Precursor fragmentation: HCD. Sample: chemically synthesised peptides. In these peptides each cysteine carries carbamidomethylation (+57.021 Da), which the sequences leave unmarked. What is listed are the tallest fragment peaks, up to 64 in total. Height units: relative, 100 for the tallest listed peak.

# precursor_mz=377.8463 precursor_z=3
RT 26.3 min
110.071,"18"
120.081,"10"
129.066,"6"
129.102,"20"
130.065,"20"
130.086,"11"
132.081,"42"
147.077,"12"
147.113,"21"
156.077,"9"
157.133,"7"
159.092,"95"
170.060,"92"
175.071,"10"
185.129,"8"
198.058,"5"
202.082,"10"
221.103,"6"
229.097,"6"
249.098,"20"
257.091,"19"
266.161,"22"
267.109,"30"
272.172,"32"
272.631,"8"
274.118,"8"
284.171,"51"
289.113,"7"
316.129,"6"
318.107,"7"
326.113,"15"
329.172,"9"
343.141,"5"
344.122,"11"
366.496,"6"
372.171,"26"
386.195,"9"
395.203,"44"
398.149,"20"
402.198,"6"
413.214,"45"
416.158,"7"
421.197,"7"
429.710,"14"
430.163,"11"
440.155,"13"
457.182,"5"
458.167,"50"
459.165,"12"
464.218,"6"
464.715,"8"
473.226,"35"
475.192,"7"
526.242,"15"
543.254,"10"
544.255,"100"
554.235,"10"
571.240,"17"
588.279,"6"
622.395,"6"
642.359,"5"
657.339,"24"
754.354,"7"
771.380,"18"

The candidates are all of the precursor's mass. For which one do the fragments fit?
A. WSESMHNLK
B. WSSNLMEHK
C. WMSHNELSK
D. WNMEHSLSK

B, sequence WSSNLMEHK. Matched b and y ions: 4 for A, 14 for B, 2 for C and 2 for D.

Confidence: 99%
Marked peaks: y1 at 147.113; y2 at 284.171; y3 at 413.214; y4 at 544.255; y4^2 at 272.631; y5 at 657.339; y5^2 at 329.172; y6 at 771.380; y6^2 at 386.195; y7^2 at 429.710; y8^2 at 473.226; b2 at 274.118; b4 at 475.192; b5 at 588.279; y1-H2O at 129.102; y1-NH3 at 130.086; y2-H2O at 266.161; y3-H2O at 395.203; y4-H2O at 526.242; y6-NH3 at 754.354; y7-NH3^2 at 421.197; y8-H2O^2 at 464.218; y8-NH3^2 at 464.715; b3-H2O at 343.141; b4-H2O at 457.182; b4-NH3 at 458.167; parent-NH3^3 at 372.171; int(SS-CO) at 147.077; int(SS) at 175.071; int(SN) at 202.082; int(EH-H2O) at 249.098; int(EH) at 267.109; int(SSN) at 289.113; int(MEH) at 398.149; int(SSNL) at 402.198; imm H at 110.071; imm W at 159.092